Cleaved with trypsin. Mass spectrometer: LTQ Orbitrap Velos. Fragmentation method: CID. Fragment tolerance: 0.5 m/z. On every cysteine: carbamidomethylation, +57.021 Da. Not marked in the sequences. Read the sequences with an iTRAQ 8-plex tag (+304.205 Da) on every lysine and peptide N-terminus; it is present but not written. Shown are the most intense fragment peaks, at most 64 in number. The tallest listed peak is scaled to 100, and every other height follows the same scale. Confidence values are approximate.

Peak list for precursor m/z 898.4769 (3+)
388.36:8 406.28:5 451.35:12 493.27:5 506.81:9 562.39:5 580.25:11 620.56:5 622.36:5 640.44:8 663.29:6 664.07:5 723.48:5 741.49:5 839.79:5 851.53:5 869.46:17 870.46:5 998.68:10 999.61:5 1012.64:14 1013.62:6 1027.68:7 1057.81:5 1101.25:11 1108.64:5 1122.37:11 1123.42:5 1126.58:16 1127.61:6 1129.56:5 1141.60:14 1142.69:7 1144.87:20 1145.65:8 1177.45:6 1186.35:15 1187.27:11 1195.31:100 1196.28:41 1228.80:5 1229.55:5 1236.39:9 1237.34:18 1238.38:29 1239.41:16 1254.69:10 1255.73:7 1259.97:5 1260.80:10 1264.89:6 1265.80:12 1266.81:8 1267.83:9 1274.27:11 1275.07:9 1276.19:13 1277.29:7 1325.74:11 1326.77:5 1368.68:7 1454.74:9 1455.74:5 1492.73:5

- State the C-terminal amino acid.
  R, that is, arginine.

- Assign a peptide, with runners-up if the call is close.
  TSFTQEQIEALEKEFER (prob. 99%)

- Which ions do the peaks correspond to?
  451.35 is y3+, 580.25 is y4+, 1012.64 is y5+, 506.81 is y5++, 1141.60 is y6+, 1254.69 is y7+, 1325.74 is y8+, 663.29 is y8++, 1454.74 is y9+, 1027.68 is y14++, 1101.25 is y15++, 1144.87 is y16++, 406.28 is b1+, 493.27 is b2+, 640.44 is b3+, 741.49 is b4+, 869.46 is b5+, 1126.58 is b7+, 620.56 is b8++, 1368.68 is b9+, 1057.81 is b13++, 1122.37 is b14++, 1195.31 is b15++, 622.36 is b3-H2O+, 723.48 is b4-H2O+, 851.53 is b5-H2O+, 1108.64 is b7-H2O+, 870.46 is b5+ M+1, 1013.62 is y5+ M+1, 1127.61 is b7+ M+1, 1142.69 is y6+ M+1, 1255.73 is y7+ M+1, 1326.77 is y8+ M+1, 1455.74 is y9+ M+1